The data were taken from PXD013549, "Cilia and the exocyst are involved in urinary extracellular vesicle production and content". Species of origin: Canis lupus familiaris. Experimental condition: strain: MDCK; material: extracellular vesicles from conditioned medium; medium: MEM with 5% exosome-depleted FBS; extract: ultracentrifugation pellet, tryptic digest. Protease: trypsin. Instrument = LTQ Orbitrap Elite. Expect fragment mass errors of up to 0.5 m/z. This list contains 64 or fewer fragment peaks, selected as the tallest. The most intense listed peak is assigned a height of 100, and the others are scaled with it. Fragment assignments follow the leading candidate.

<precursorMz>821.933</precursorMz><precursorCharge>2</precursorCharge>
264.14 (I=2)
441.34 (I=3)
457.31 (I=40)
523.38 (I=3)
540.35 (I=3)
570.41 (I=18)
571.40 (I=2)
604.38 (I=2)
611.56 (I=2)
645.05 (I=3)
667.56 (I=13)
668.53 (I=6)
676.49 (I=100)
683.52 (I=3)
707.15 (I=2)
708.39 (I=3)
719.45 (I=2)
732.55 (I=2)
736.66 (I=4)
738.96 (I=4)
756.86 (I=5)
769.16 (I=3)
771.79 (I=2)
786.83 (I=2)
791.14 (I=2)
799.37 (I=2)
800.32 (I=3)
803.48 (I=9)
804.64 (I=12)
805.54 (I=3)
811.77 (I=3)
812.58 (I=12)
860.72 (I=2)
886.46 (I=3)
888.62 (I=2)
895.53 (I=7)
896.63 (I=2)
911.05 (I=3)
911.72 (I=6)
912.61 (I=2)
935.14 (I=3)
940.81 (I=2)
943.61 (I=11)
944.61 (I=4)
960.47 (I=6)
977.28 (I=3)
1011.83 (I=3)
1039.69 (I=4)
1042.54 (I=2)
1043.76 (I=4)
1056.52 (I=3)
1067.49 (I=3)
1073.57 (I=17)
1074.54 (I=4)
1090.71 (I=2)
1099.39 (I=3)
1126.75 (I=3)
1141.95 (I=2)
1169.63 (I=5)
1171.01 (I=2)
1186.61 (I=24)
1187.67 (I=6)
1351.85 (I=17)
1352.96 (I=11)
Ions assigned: 457.31 = y4 | 570.41 = y5 | 683.52 = y6 | 812.58 = y7 | 911.72 = y8 | 1039.69 = y9 | 1351.85 = y12 | 676.49 = y12 2+ | 604.38 = b5 | 960.47 = b8 | 1073.57 = b9 | 1186.61 = b10 | 667.56 = y12-H2O 2+ | 943.61 = b8-NH3 | 1056.52 = b9-NH3 | 1169.63 = b10-NH3 | 264.14 = a2 | 803.48 = a7 | 571.40 = y5 iso1 | 912.61 = y8 iso1 | 944.61 = b8-NH3 iso1 | 1074.54 = b9 iso1 | 1187.67 = b10 iso1 | 1352.96 = y12 iso1
Ranking:
1. [Carbamidomethyl]-YAPNTQVEILPQGR [0.75]
Observed mass: 1641.851 Da